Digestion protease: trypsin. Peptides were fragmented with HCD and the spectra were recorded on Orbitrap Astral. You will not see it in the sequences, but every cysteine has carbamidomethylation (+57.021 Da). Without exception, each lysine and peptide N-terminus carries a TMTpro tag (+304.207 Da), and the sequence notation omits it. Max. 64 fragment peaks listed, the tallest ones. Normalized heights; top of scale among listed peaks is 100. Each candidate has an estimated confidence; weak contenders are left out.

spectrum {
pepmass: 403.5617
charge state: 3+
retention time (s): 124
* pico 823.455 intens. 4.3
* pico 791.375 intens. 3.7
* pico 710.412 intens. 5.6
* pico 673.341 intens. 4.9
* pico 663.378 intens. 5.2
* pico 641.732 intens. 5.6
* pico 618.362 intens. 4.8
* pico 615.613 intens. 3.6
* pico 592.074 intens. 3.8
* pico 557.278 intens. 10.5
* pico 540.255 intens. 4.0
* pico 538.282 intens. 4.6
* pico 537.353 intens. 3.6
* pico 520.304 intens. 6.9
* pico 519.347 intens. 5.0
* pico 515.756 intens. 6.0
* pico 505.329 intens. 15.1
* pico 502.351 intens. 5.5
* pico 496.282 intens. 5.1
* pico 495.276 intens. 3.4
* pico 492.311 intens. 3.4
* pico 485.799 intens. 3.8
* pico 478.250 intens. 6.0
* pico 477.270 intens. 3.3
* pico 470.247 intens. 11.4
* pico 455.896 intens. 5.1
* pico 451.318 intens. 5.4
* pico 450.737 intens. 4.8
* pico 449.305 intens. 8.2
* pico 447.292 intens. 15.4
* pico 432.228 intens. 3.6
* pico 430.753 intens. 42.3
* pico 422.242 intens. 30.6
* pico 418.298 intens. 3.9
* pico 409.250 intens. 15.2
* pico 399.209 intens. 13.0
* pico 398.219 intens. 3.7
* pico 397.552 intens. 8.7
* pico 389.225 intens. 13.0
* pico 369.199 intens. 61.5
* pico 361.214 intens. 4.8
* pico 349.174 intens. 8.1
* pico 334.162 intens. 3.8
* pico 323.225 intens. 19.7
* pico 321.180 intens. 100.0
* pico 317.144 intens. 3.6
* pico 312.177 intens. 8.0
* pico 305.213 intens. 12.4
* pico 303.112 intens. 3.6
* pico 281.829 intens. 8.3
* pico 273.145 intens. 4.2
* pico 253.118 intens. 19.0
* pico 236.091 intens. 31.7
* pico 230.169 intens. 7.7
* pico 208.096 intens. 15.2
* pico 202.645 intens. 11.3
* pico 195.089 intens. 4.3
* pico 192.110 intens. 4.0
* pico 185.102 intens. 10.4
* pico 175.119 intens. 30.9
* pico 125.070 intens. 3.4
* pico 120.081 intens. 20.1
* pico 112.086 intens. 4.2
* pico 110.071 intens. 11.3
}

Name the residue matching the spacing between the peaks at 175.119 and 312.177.
The gap amounts to 137.058; the matching residue is histidine (H) at residue mass 137.059.

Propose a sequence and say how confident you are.
ISFSASHR
Confidence: 99%

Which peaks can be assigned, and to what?
175.12 -> y1 +R | 312.18 -> y2 +H | 399.21 -> y3 +S | 470.25 -> y4 +A | 557.28 -> y5 +S | 791.38 -> y7 +SF | 418.30 -> b1 +I | 505.33 -> b2 +S | 540.26 -> y5-NH3 | 110.07 -> imm(H) | 112.09 -> imm(R-NH3) | 120.08 -> imm(F) | 305.21 -> whole tag

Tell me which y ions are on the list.
y1, y2, y3, y4, y5 and y7.